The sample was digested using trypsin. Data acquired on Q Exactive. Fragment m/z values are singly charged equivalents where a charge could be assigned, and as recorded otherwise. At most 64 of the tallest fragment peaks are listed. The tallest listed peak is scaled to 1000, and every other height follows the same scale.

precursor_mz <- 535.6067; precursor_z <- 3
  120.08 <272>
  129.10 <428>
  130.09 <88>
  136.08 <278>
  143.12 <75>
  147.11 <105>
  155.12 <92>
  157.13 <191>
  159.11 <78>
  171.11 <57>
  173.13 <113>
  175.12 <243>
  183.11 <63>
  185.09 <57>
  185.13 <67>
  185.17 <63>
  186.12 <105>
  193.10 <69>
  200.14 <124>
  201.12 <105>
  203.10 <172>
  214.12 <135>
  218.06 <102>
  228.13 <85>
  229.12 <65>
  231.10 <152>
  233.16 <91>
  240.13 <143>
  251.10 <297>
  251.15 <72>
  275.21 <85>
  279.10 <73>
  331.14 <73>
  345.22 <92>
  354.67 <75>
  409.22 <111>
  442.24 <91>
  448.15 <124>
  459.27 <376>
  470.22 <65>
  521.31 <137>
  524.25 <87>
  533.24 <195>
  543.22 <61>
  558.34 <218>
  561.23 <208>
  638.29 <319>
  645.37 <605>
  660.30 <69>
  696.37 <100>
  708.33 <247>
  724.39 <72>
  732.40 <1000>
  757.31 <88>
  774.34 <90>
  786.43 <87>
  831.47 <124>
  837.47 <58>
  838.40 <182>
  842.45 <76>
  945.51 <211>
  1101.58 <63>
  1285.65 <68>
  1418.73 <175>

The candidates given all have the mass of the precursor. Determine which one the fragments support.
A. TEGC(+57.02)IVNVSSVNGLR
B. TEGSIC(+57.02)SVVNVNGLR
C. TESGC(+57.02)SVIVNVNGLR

Choose A, TEGC(+57.02)IVNVSSVNGLR. b and y ion matches: 13 for A, 5 for B and 5 for C.

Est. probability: 99%
Matched peaks:
732.40,y7
645.37,y6
459.27,y4
175.12,y1
558.34,y5
945.51,y9
561.23,b5
533.24,a5
203.10,a2
231.10,b2
214.12,internal VN
448.15,b4
831.47,y8
186.12,internal VN-CO
218.06,internal GC(+57.02)
345.22,y3
442.24,y4-NH3
774.34,b7
143.12,internal GL-CO
331.14,internal GC(+57.02)I
660.30,b6
543.22,b5-H2O
171.11,internal GL